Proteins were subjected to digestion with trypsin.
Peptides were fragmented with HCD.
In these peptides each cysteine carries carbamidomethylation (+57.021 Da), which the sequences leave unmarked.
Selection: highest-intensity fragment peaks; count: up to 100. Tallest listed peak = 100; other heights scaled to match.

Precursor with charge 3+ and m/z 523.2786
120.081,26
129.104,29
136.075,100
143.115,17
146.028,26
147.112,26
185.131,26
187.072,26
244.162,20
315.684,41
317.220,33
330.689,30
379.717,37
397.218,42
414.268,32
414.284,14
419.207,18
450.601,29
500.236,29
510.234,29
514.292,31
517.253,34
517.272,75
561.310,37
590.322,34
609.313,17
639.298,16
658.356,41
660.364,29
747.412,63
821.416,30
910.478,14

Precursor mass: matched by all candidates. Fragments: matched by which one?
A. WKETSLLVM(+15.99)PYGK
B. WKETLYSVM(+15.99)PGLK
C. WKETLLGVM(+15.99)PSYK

Final answer: B, WKETLYSVM(+15.99)PGLK. Count of matched b and y ions: 1 for A, 10 for B and 3 for C.

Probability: 0.99
Fragment annotation: imm(Y) 136.075, y_1 147.112, y_3 317.220, y_6^2 330.689, y_4 414.268, precursor-18^3 517.272, y_5 561.310, b_5 658.356, y_6 660.364, y_7 747.412, b_6 821.416, y_8 910.478